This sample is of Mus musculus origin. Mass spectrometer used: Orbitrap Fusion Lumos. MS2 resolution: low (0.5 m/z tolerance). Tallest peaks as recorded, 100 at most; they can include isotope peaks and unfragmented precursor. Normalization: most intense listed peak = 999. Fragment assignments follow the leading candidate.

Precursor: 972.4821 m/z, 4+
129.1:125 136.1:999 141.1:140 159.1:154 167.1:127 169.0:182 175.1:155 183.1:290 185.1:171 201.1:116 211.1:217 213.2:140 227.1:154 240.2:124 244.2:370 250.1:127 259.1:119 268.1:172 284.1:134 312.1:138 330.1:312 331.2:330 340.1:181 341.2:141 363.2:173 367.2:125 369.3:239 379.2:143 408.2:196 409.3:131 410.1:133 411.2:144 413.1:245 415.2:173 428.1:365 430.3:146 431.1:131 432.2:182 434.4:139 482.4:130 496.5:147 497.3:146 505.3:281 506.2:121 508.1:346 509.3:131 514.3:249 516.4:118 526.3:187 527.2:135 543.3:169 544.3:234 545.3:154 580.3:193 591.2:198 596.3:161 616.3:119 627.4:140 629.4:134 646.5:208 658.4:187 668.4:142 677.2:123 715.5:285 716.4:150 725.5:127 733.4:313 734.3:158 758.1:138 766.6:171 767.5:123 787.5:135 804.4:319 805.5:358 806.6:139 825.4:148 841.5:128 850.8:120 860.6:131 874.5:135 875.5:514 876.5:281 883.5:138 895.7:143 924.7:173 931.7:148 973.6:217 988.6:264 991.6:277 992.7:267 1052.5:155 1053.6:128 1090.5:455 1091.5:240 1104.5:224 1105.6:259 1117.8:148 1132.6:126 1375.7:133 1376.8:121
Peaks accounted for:
- y2 +PK, 244.2
- y3 +S, 331.2
- y4 +T, 432.2
- y5 +I, 545.3
- y6 +T, 646.5
- y7 +S, 733.4
- y8 +A, 804.4
- y9 +A, 875.5
- y10 +L, 988.6
- y11 +E, 1117.8
- y15 2+, 766.6
- b4, 430.3
- b5 +L, 543.3
- b6 +D, 658.4
- b6 2+, 330.1
- b7 +F, 805.5
- b9 +WL, 1104.5
- b10 2+ +S, 596.3
- y1-H2O, 129.1
- y4-NH3, 415.2
- y6-NH3, 629.4
- b5-NH3, 526.3
- b12-H3PO4, 1375.7
- y8-NH3 or b7-H2O, 787.5
- imm(W), 159.1
- y7 13C, 734.3
- b7 13C, 806.6
- y9 13C, 876.5
- b12-H3PO4 13C, 1376.8
Potential peptides:
- KGEDLDFWLSTT(ph)PPPAAAPIPAPSTEELAASTITSPK (50%)
- KGEDLDFWLST(ph)TPPPAAAPIPAPSTEELAASTITSPK (15%)
- KGEDLDFWLS(ph)TTPPPAAAPIPAPSTEELAASTITSPK (10%)
- KGEDLDFWLSTTPPPAAAPIPAPS(ph)TEELAASTITSPK (10%)
Too few site-determining ions to place the modification firmly.
Organism: Mus musculus